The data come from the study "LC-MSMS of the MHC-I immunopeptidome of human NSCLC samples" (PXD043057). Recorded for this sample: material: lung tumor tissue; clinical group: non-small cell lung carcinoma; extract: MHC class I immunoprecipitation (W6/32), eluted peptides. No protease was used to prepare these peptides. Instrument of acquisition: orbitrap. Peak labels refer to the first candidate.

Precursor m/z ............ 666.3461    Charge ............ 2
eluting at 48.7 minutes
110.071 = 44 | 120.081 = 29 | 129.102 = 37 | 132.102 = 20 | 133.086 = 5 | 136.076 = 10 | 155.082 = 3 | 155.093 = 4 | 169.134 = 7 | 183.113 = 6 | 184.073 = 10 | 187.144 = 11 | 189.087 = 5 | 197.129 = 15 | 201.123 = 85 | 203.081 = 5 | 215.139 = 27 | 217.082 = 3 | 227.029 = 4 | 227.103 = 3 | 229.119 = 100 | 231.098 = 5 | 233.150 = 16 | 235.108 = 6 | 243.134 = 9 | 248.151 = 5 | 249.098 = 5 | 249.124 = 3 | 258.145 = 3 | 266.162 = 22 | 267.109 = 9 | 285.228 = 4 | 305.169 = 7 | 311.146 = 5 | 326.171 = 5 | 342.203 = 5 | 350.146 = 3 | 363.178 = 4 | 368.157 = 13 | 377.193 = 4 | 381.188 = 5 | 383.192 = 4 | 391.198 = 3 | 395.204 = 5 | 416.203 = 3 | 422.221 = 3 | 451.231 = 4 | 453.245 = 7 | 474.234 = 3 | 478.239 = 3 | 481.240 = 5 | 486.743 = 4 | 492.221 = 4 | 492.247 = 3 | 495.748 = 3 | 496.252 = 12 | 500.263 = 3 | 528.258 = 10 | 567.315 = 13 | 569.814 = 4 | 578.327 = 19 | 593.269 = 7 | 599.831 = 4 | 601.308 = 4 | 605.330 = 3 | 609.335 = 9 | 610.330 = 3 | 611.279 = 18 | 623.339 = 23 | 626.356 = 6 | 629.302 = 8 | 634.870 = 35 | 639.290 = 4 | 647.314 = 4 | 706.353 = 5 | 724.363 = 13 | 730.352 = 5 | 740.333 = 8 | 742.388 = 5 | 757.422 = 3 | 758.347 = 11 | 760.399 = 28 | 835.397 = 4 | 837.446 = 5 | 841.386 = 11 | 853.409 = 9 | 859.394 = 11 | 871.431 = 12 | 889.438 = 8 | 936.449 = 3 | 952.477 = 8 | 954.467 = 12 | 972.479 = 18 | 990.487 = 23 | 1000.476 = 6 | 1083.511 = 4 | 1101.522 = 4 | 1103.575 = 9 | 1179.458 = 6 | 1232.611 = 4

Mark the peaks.
b2 = 229.12, a2 = 201.12, imm(H) = 110.07, imm(F) = 120.08, y6 = 760.40, y2-18 = 215.14, y8 = 990.49, y5 = 623.34, int. HK = 266.16, y1 = 132.10, y8-18 = 972.48, y2 = 233.15, int. TEH = 368.16, y7-18 = 871.43, int. TEHK = 496.25, int. HKDF = 528.26, y9 = 1103.58, int. EH = 267.11, int. EI = 243.13, y7 = 889.44, b8 = 952.48, int. EHK = 395.20, int. TE = 231.10, y6-18 = 742.39, b3 = 342.20, int. ITEH = 481.24, b7 = 837.45, int. HKD = 381.19, int. EH-18 = 249.10, y8-18(2+) = 486.74, y10 = 1232.61, int. EHK-18 = 377.19, int. KDF = 391.20, int. FT = 249.12, y8(2+) = 495.75, int. KDFT = 492.25, y5-18 = 605.33, int. TEH-18 = 350.15

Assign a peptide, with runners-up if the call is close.
VEITEHKDFTL (99%)

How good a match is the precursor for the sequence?
Since the calculated m/z is 666.3457, the error works out to +0.6 ppm.